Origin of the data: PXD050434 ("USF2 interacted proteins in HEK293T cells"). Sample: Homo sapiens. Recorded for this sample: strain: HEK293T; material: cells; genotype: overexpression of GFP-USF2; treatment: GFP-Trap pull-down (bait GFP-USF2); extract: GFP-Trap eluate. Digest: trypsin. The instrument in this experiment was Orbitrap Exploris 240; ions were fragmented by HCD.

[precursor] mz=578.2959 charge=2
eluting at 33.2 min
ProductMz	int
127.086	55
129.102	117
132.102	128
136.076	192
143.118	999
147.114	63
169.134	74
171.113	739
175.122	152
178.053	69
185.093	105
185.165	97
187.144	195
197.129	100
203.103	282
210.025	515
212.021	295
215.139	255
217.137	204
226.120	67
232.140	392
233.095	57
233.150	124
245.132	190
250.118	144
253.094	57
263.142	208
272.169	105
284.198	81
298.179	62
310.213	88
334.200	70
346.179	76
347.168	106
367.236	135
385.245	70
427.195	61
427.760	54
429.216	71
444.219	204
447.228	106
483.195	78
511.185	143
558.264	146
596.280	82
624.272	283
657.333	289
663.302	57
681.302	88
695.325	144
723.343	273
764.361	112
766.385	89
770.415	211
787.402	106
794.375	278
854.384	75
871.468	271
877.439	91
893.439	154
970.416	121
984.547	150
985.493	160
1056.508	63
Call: VASGNDHLVML
How sure: 99%
PTMs: none
Monoisotopic mass: 1154.5754 Da
Precursor mass error: +1.6 ppm
Intensity explained: 31%
Cleavages seen: 7 of 10
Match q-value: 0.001
Organism: Homo sapiens
Peptide ends: one end was not made by the enzyme
Explained peaks:
132.10 → y1
143.12 → a2
171.11 → b2
245.13 → y2-H2O
263.14 → y2
429.22 → b5
447.23 → b9++
681.30 → b7
766.39 → a8
794.38 → b8
893.44 → b9
985.49 → y9
1056.51 → y10